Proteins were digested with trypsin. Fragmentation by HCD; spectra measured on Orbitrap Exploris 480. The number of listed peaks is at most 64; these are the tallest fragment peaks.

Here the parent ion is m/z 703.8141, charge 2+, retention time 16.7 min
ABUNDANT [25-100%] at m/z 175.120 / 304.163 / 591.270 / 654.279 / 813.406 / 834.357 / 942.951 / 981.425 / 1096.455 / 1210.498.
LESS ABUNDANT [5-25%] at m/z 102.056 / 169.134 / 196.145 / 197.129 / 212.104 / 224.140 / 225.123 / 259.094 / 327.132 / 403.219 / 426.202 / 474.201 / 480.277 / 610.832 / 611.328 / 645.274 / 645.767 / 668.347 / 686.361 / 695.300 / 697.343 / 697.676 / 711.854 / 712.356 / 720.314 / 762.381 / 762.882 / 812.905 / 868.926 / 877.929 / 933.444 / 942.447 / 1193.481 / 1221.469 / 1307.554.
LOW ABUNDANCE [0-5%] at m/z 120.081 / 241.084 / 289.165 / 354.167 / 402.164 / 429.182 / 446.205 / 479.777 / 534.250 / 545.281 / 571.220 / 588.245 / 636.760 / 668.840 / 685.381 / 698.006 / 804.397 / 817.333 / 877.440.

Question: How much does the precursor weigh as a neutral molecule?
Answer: The neutral mass is 1405.614 Da, from (m/z − 1.00728) × 2.

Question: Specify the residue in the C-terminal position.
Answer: Arginine, written R.

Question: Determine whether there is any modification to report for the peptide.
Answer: None.

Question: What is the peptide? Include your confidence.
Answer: VPNDFNEGMNNR
Confidence: high, 99%

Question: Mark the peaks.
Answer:
175.120 → y1 +R
289.165 → y2 +N
534.250 → y4 +MN
591.270 → y5 +G
720.314 → y6 +E
834.357 → y7 +N
981.425 → y8 +F
1096.455 → y9 +D
1210.498 → y10 +N
1307.554 → y11 +P
654.279 → y11++
197.129 → b2 +VP
426.202 → b4 +ND
817.333 → y7-NH3
1193.481 → y10-NH3
645.274 → y11-H2O++
645.767 → y11-NH3++
169.134 → a2
695.300 → precursor-NH3++
212.104 → int PN
327.132 → int PND
474.201 → int PNDF
588.245 → int PNDFN
102.056 → imm E
120.081 → imm F